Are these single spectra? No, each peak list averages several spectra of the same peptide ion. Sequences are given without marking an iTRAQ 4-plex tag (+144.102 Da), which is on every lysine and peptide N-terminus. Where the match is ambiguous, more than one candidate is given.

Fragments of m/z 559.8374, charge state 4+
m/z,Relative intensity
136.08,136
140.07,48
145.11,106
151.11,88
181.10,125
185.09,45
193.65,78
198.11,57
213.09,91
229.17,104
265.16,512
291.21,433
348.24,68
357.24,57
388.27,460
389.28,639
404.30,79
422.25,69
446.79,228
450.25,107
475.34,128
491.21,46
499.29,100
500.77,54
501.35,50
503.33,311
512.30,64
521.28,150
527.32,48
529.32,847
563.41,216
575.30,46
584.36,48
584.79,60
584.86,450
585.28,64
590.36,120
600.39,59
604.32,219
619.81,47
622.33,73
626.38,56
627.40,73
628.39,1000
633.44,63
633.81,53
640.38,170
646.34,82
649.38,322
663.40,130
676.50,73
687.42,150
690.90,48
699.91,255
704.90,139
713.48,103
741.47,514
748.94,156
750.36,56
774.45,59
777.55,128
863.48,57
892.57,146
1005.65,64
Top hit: RIDVIPTEYIDTIKK (0.99)
Elemental formula: C94[13C]9H174N23[15N]3O28
Calculated monoisotopic mass: 2235.3204 Da
Matched intensity: 66%
Peak identities:
136.08	imm Y
145.11	cleaved tag
151.11	b1 2+
265.16	b3 2+
291.21	y1
389.28	y4 2+
446.79	y5 2+
491.21	int. PTEY
499.29	y10 3+
503.33	y6 2+
512.30	b3-NH3
529.32	b3
563.41	y2
584.86	y7 2+
600.39	a4
628.39	b4
640.38	y8-H2O 2+
649.38	y8 2+
676.50	y3
690.90	y9-H2O 2+
699.91	y9 2+
713.48	a5
741.47	b5
777.55	y4
892.57	y5
1005.65	y6

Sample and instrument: Taxonomy: Plasmodium falciparum. The data were collected using HCD fragmentation.